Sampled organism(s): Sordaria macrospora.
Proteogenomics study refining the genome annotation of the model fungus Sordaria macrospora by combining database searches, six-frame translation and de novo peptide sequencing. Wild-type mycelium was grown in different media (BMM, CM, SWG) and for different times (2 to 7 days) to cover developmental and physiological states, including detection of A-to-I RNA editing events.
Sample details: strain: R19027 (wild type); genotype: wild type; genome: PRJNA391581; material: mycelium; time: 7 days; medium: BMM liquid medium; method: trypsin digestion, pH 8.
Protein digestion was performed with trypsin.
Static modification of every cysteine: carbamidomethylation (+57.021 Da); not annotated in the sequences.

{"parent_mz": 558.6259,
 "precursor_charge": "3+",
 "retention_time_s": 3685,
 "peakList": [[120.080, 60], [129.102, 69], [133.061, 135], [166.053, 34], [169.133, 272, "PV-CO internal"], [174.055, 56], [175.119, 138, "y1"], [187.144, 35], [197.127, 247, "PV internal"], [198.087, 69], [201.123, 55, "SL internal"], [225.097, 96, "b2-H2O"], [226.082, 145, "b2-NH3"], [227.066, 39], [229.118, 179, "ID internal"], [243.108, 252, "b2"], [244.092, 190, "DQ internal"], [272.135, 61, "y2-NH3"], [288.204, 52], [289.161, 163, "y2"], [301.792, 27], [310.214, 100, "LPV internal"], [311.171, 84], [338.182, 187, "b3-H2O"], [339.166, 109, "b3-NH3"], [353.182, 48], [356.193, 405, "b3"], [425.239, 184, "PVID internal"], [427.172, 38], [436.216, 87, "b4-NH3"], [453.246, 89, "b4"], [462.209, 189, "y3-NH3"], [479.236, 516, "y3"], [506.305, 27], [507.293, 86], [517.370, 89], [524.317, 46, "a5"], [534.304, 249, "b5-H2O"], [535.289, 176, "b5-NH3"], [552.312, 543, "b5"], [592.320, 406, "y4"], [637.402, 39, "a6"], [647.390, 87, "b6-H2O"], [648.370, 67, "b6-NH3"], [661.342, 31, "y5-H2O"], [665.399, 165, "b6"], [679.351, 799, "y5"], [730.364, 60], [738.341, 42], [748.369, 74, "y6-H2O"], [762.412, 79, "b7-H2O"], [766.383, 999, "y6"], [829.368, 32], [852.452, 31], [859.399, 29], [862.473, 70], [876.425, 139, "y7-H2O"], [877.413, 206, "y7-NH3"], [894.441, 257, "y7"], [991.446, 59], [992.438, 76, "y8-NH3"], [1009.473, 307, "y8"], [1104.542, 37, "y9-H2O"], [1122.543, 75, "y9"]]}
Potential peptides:
1) QNLPVIDQSSLW[+3.9949]NR (0.90)
Chemical formula: C72H116N22O24; Calculated mass: 1672.8533 Da; Intensity explained: 87%; Cleavages seen: 12 of 13; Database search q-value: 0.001; Taxon: Sordaria macrospora; Residues the ladder does not order: Q1-N2